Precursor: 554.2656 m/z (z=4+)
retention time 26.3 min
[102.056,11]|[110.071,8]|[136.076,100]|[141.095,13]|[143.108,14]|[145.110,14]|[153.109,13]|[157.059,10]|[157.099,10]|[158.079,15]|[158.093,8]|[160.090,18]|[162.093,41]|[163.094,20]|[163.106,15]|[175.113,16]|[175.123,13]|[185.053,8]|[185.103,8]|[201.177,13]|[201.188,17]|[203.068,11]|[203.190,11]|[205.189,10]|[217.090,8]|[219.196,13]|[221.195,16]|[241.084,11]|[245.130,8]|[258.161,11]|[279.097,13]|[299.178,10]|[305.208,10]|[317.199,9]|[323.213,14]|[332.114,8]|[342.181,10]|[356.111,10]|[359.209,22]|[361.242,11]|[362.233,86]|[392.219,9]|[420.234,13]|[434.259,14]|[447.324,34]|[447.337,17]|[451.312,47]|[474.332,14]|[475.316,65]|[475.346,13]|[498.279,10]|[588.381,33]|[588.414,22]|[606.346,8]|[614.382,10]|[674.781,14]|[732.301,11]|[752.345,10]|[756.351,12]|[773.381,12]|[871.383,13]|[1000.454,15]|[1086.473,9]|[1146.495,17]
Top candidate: [iTRAQ8plex]-GLLYDSDEEDEERPSR
How sure: 99%
Close rivals: nothing close
Mods: an iTRAQ 8-plex tag on the N-terminus | Molecular formula: C85[13C]7H144N25[15N]O37 | Precursor error: -2.6 ppm | Share of listed intensity explained: 39% | Cleavages seen: 8 of 15 | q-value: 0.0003 | Species: Felis catus | Observed mass: 2213.033 Da
What each peak is:
[102.056,11] = Imm-E|[110.071,8] = unassigned|[136.076,100] = Imm-Y|[141.095,13] = unassigned|[143.108,14] = unassigned|[145.110,14] = unassigned|[153.109,13] = unassigned|[157.059,10] = unassigned|[157.099,10] = unassigned|[158.079,15] = unassigned|[158.093,8] = y1-NH3|[160.090,18] = unassigned|[162.093,41] = unassigned|[163.094,20] = unassigned|[163.106,15] = unassigned|[175.113,16] = unassigned|[175.123,13] = unassigned|[185.053,8] = unassigned|[185.103,8] = unassigned|[201.177,13] = unassigned|[201.188,17] = unassigned|[203.068,11] = unassigned|[203.190,11] = unassigned|[205.189,10] = unassigned|[217.090,8] = unassigned|[219.196,13] = unassigned|[221.195,16] = unassigned|[241.084,11] = unassigned|[245.130,8] = unassigned|[258.161,11] = y4 2+|[279.097,13] = unassigned|[299.178,10] = unassigned|[305.208,10] = unassigned|[317.199,9] = unassigned|[323.213,14] = unassigned|[332.114,8] = unassigned|[342.181,10] = y3-NH3|[356.111,10] = unassigned|[359.209,22] = y3|[361.242,11] = unassigned|[362.233,86] = b1|[392.219,9] = unassigned|[420.234,13] = unassigned|[434.259,14] = unassigned|[447.324,34] = a2|[447.337,17] = unassigned|[451.312,47] = unassigned|[474.332,14] = unassigned|[475.316,65] = b2|[475.346,13] = unassigned|[498.279,10] = y4-NH3|[588.381,33] = unassigned|[588.414,22] = unassigned|[606.346,8] = unassigned|[614.382,10] = unassigned|[674.781,14] = y11 2+|[732.301,11] = y12 2+|[752.345,10] = unassigned|[756.351,12] = y6-NH3|[773.381,12] = y6|[871.383,13] = y7-NH3|[1000.454,15] = unassigned|[1086.473,9] = unassigned|[1146.495,17] = y9

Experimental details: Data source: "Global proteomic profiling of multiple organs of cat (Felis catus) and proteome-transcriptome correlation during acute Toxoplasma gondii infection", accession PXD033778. The sample was sourced from Felis catus. Digestion was done with trypsin. The mass spectrometer used for acquisition was TripleTOF 5600.